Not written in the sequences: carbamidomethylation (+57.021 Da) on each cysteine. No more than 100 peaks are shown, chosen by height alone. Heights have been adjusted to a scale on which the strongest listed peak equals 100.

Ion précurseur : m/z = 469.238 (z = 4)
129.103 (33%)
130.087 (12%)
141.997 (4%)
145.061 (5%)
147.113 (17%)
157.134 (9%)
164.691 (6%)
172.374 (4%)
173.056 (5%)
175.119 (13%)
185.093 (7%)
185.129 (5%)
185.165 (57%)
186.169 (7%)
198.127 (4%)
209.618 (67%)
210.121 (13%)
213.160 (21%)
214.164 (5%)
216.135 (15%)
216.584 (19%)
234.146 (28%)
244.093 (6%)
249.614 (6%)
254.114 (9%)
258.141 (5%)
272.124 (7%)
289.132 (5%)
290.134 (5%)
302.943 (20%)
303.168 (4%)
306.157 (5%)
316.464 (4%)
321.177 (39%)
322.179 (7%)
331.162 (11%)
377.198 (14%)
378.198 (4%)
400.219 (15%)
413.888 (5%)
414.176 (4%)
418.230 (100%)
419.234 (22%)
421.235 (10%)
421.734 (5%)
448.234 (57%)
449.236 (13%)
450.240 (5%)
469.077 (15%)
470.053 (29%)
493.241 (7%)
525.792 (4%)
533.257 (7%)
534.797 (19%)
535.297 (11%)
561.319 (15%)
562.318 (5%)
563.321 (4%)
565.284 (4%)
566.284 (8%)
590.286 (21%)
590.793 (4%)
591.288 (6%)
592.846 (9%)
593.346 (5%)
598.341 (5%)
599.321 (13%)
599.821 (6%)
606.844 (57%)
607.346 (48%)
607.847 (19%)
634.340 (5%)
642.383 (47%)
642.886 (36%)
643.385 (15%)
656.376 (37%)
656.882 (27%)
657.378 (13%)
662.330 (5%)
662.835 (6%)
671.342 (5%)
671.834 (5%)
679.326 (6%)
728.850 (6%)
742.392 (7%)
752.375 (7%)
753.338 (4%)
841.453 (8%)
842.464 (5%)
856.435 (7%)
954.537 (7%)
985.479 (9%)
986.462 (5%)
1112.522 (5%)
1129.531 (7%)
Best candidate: VLSKEFHLNESGDPSSK (prob. 0.99)
Monoisotopic mass: 1872.9218 Da; Cleavages seen: 11 of 16; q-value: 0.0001; Protein: Protein SET (SET, Q01105); Position in protein: 151-167; Organism: Homo sapiens; Residues whose order the peaks leave open: V1-L2, S3-H7
Marked peaks: 147.113 y(1) +K, 234.146 y(2) +S, 321.177 y(3) +S, 418.230 y(4) +P, 209.618 y(4)^2, 533.257 y(5) +D, 590.286 y(6) +G, 213.160 b(2) +VL, 841.453 b(7), 421.235 b(7)^2, 954.537 b(8) +L, 534.797 b(9)^2 +N, 599.321 b(10)^2 +E, 671.342 b(12)^2 +SG, 728.850 b(13)^2 +D, 129.103 y(1)-H2O, 130.087 y(1)-NH3, 216.135 y(2)-H2O, 303.168 y(3)-H2O, 400.219 y(4)-H2O, 525.792 b(9)-H2O^2, 662.330 b(12)-H2O^2, 662.835 b(12)-NH3^2, 185.165 a(2), 145.061 int(SG), 173.056 int(GD), 185.093 int(PS), 244.093 int(NE), 254.114 int(PSS-H2O), 272.124 int(PSS), 414.176 int(EFH), 186.169 a(2) 13C, 210.121 y(4)^2 13C, 214.164 b(2) 13C, 322.179 y(3) 13C, 419.234 y(4) 13C, 421.734 b(7)^2 13C, 535.297 b(9)^2 13C, 591.288 y(6) 13C, 599.821 b(10)^2 13C, 842.464 b(7) 13C

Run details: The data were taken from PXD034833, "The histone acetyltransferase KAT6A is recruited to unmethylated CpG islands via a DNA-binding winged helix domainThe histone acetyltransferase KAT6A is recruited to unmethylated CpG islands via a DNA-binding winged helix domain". Derived from Homo sapiens. Affinity purification–mass spectrometry to identify interaction partners of the histone acetyltransferase KAT6A. FLAG-HA-tagged wild-type KAT6A, a winged helix WH1 KQ-AA DNA-binding mutant and a FLAG-HA-GFP control were stably expressed in HEK293 cells and immunoprecipitated, in biological triplicates. Recorded for this sample: strain: HEK293; material: cells; extract: FLAG immunoprecipitation. The proteins underwent trypsin digestion. For these measurements the instrument was Q Exactive HF and fragmentation was done by HCD.